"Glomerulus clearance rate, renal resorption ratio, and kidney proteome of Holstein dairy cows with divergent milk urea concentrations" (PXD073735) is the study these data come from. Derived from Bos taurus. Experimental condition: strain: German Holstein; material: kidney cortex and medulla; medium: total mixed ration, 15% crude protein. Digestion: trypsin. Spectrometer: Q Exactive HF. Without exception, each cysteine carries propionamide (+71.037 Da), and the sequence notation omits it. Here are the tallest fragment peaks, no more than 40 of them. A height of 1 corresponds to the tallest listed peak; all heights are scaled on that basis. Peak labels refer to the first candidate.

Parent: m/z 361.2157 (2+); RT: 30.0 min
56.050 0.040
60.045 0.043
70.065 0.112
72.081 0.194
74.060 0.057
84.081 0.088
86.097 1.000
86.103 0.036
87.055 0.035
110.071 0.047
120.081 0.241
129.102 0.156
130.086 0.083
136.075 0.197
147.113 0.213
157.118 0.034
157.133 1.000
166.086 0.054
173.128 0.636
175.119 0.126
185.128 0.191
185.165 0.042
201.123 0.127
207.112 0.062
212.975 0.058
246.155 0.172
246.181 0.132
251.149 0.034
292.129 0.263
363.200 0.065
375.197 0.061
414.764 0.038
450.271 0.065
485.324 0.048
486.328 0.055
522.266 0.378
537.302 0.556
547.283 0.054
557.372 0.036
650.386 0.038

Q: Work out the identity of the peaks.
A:
m/z 147.11: y1
m/z 246.18: y2
m/z 450.27: y4
m/z 537.30: y5
m/z 650.39: y6
m/z 185.13: b2
m/z 129.10: y1-H2O
m/z 130.09: y1-NH3
m/z 157.13: a2
m/z 173.13: internal LS-CO
m/z 201.12: internal LS
m/z 292.13: internal SGF
m/z 60.05: S immonium
m/z 72.08: V immonium
m/z 84.08: K-NH3 immonium
m/z 86.10: L/I immonium
m/z 120.08: F immonium

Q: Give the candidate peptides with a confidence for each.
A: ALSGFVK (prob. 98%)

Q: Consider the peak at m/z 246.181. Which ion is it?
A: At m/z 246.181: y2, corresponding to the last 2 residues (VK), charge 1+.

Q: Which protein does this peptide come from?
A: Alpha-aminoadipic semialdehyde synthase, mitochondrial (AASS, A8E657), residues 733 to 739.

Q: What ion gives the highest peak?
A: m/z 157.133 corresponds to a2, i.e. the first 2 residues (AL), charge 1+, minus CO.

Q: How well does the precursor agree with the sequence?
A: Referenced to the computed m/z of 361.2158, the error is -0.2 ppm.